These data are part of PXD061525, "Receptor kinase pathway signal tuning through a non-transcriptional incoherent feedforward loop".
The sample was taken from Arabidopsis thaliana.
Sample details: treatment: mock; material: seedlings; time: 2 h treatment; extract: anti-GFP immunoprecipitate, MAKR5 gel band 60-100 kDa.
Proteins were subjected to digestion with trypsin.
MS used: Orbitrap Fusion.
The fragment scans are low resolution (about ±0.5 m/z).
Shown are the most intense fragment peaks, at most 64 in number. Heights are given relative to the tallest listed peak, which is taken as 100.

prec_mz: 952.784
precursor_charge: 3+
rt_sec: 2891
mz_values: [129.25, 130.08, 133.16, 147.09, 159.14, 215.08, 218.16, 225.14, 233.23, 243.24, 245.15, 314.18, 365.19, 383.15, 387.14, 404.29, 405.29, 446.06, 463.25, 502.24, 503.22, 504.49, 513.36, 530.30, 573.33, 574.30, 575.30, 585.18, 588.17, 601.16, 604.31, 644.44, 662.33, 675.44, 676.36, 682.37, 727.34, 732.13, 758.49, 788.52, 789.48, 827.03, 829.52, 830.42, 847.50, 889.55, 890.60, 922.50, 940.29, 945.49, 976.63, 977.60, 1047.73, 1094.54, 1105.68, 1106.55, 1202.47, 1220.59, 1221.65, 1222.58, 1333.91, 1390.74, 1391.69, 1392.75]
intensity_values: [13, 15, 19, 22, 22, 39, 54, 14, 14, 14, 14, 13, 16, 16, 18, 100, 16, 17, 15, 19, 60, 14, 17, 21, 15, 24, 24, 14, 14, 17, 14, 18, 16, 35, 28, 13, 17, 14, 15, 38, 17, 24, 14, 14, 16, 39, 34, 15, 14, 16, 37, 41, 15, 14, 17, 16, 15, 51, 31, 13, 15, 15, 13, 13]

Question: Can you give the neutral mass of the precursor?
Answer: Using (m/z − 1.00728) × 3, the mass is 2855.330 Da.

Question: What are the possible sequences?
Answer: EIASFLNADNGSSC[+57.0215]GLDESTLTAVWAK
Conf.: confident, 99%

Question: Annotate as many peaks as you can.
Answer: 404.29 = y3, 503.22 = y4, 218.16 = y2, 1220.59 = y11, 889.55 = y8, 215.08 = a2, 788.52 = y7, 976.63 = y9, 675.44 = y6, 1221.65 = y11 isotope, 574.30 = y5, 159.14 = imm(W), 147.09 = y1, 530.30 = b5-H2O, 789.48 = y7 isotope, 1105.68 = y10, 405.29 = y3 isotope, 383.15 = b4-H2O, 758.49 = b7-NH3, 1390.74 = y13, 130.08 = y1-NH3, 225.14 = b2-H2O, 243.24 = b2, 829.52 = b8-NH3, 314.18 = b3, 1391.69 = y13 isotope

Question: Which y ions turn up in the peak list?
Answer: y1, y2, y3, y4, y5, y6, y7, y8, y9, y10, y11 and y13.

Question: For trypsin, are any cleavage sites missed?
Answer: The peptide contains none.

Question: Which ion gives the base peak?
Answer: m/z: 404.29 | Ion: y3 | Description: the last 3 residues (WAK), charge 1+

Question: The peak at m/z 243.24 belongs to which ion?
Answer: Peak at m/z 243.24, assigned b2: the first 2 residues (EI), charge 1+.